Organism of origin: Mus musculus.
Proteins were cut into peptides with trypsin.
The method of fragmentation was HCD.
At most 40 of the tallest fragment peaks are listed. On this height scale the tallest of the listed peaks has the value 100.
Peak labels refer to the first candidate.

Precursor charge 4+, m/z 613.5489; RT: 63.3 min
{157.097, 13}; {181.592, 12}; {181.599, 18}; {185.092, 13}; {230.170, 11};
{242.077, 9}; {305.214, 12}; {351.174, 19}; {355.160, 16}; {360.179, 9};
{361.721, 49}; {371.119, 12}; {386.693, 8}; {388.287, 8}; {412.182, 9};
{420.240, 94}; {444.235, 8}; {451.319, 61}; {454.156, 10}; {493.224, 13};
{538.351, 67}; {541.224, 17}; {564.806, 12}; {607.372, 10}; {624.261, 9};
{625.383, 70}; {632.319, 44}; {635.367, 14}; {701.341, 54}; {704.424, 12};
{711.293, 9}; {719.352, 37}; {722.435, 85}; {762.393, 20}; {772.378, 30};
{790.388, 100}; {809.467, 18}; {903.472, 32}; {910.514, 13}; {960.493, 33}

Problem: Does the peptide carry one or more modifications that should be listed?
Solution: Yes, the peptide is modified: a TMTpro tag on the N-terminus, phosphorylation on S9 and a TMTpro tag on K18.

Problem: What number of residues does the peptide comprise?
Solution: Residues: 18.

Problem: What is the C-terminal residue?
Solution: That is lysine (K).

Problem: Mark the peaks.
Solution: {"int. SP-CO": 157.097, "int. SP": 185.092, "whole tag": 305.214, "y4++": 361.721, "b1": 420.240, "y1": 451.319, "y2": 538.351, "y3-H2O": 607.372, "y3": 625.383, "b3": 632.319, "b4-H2O": 701.341, "y4-H2O": 704.424, "b4": 719.352, "y4": 722.435, "a5": 762.393, "b5-H2O": 772.378, "b5": 790.388, "y5": 809.467, "b6": 903.472, "y6": 910.514, "b7": 960.493}

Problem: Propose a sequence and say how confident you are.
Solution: (+304.21)-DPDSALGIS(+79.97)DGETSPSSK(+304.21) (confidence 0.95)

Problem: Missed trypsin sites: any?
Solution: No, none.

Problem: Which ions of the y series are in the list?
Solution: y1, y2, y3, y4, y5 and y6.

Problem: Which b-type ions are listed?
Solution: b1, b3, b4, b5, b6 and b7.